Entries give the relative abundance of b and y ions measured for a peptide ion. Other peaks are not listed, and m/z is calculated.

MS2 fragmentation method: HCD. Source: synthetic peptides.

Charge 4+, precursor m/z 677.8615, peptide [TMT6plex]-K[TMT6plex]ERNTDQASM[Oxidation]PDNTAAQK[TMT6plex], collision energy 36
252.67; 40 (y2^2)
288.19; 50 (y3^2)
376.28; 539 (y1)
401.57; 60 (b6^3)
467.93; 60 (b8^3)
496.94; 200 (b9^3)
504.33; 639 (y2)
545.96; 160 (b10^3)
575.37; 999 (y3)
601.85; 390 (b6^2)
616.65; 190 (b12^3)
646.41; 480 (y4)
654.66; 80 (b13^3)
665.88; 110 (b7^2)
688.35; 100 (b14^3)
701.40; 170 (b8^2)
744.91; 430 (b9^2)
747.46; 140 (y5)
818.43; 629 (b10^2)
861.50; 60 (y6)
924.47; 120 (b12^2)
1073.58; 40 (y8)

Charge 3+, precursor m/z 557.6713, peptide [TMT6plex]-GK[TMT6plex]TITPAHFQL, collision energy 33
260.16; 50 (y2)
407.23; 30 (y3)
429.79; 30 (b4^2)
480.32; 130 (b5^2)
544.29; 30 (y4)
564.36; 999 (b7^2)
632.89; 430 (b8^2)
692.91; 20 (y10^2)
706.43; 70 (b9^2)
959.63; 20 (b5)
1127.72; 30 (b7)

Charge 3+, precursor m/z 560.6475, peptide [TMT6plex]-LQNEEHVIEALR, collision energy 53
175.12; 879 (y1)
288.20; 80 (y2)
343.25; 999 (b1)
359.24; 320 (y3)
471.31; 879 (b2)
488.28; 120 (y4)
490.75; 50 (b6^2)
585.36; 679 (b3)
601.37; 270 (y5)
700.44; 170 (y6)
714.40; 450 (b4)
837.49; 30 (y7)
843.44; 220 (b5)
966.54; 20 (y8)

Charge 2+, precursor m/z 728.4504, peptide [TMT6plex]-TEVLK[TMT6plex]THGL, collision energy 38
326.18; 380 (y3)
331.22; 270 (b1)
427.23; 160 (y4)
460.26; 669 (b2)
515.34; 410 (b5^2)
559.33; 450 (b3)
565.86; 460 (b6^2)
634.39; 999 (b7^2)
662.90; 490 (b8^2)
672.41; 989 (b4)
784.49; 290 (y5)
897.57; 310 (y6)
996.64; 260 (y7)
1029.67; 140 (b5)
1125.68; 160 (y8)
1130.72; 60 (b6)

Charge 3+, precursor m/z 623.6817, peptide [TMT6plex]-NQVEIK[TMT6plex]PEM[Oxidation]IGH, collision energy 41
156.08; 999 (y1)
213.10; 549 (y2)
326.18; 60 (y3)
344.21; 160 (b1)
472.27; 310 (b2)
571.34; 180 (b3)
585.87; 629 (b6^2)
634.39; 30 (b7^2)
698.91; 549 (b8^2)
700.38; 300 (b4)
772.43; 30 (b9^2)
813.47; 160 (b5)

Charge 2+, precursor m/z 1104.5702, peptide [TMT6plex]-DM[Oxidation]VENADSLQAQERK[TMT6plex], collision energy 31
345.20; 220 (b1)
376.28; 200 (y1)
492.23; 80 (b2)
532.38; 140 (y2)
591.30; 80 (b3)
594.85; 170 (y8^2)
720.34; 110 (b4)
789.48; 100 (y4)
860.52; 160 (y5)
932.48; 420 (y14^2)
988.57; 90 (y6)
1020.45; 480 (b7)
1188.69; 999 (y8)
1303.72; 90 (y9)
1374.75; 110 (y10)
1488.80; 130 (y11)
1617.84; 110 (y12)

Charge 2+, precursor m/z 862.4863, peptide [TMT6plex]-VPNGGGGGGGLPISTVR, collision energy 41
175.12; 599 (y1)
274.19; 130 (y2)
329.24; 999 (b1)
375.24; 80 (y3)
426.29; 30 (b2)
462.27; 170 (y4)
540.33; 50 (b3)
575.35; 40 (y5)
597.36; 20 (b4)
654.38; 60 (b5)
672.40; 470 (y6)
698.37; 10 (y16^2)
711.40; 20 (b6)
785.49; 50 (y7)
825.44; 30 (b8)
842.51; 80 (y8)
882.46; 40 (b9)
899.53; 90 (y9)
939.48; 270 (b10)
956.55; 80 (y10)
1013.57; 80 (y11)
1052.57; 190 (b11)
1070.60; 100 (y12)
1127.62; 90 (y13)
1184.64; 210 (y14)
1298.68; 140 (y15)
1395.73; 649 (y16)

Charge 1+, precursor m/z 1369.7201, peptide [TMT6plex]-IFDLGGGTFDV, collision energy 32
343.25; 290 (b1)
490.32; 190 (b2)
605.35; 999 (b3)
718.43; 280 (b4)
775.46; 250 (b5)
832.48; 170 (b6)
889.50; 150 (b7)
990.55; 170 (b8)
1137.61; 80 (b9)
1252.64; 330 (b10)

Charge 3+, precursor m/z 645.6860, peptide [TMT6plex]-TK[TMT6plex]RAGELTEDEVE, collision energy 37
148.06; 363 (y1)
247.13; 159 (y2)
422.79; 11 (b3^2)
458.31; 23 (b4^2)
551.34; 91 (b6^2)
607.88; 23 (b7^2)
658.41; 45 (b8^2)
722.93; 102 (b9^2)
780.44; 999 (b10^2)
844.96; 624 (b11^2)
894.50; 34 (b12^2)

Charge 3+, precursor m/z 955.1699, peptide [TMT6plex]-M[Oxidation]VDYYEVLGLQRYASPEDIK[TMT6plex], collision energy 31
376.28; 250 (y1)
377.21; 120 (b1)
415.74; 30 (y5^2)
459.26; 10 (y6^2)
476.27; 50 (b2)
489.36; 999 (y2)
591.30; 220 (b3)
604.39; 150 (y3)
654.36; 30 (y9^2)
718.39; 30 (y10^2)
733.43; 20 (y4)
754.36; 40 (b4)
774.93; 20 (y11^2)
803.44; 80 (y12^2)
830.48; 260 (y5)
856.95; 50 (b12^2)
859.99; 50 (y13^2)
909.52; 230 (y14^2)
917.51; 160 (y6)
938.48; 40 (b13^2)
974.04; 100 (y15^2)
988.55; 100 (y7)
1017.51; 70 (b15^2)
1046.47; 140 (b6)
1055.57; 80 (y16^2)
1130.56; 60 (b17^2)
1137.10; 539 (y17^2)
1145.54; 60 (b7)
1151.61; 120 (y8)
1188.07; 539 (b18^2)
1194.62; 190 (y18^2)
1244.15; 170 (y19^2)
1258.62; 60 (b8)
1315.64; 30 (b9)
1428.73; 30 (b10)

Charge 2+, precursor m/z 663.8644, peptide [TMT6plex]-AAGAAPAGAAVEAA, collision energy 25
161.09; 83 (y2)
290.13; 208 (y3)
500.30; 125 (b4)
571.34; 999 (b5)
739.43; 250 (b7)
756.39; 125 (y9)
796.45; 167 (b8)
867.49; 708 (b9)
938.53; 999 (b10)
1037.59; 500 (b11)

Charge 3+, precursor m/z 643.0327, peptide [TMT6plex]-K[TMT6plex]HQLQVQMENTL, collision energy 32
132.10; 70 (y1)
233.15; 140 (y2)
294.22; 10 (b1^2)
347.19; 10 (y3)
362.75; 30 (b2^2)
426.78; 110 (b3^2)
483.32; 190 (b4^2)
547.35; 609 (b5^2)
587.43; 40 (b1)
596.88; 509 (b6^2)
660.91; 999 (b7^2)
724.49; 20 (b2)
726.43; 270 (b8^2)
790.95; 300 (b9^2)
847.97; 200 (b10^2)
852.55; 20 (b3)
898.50; 20 (b11^2)
1192.76; 20 (b6)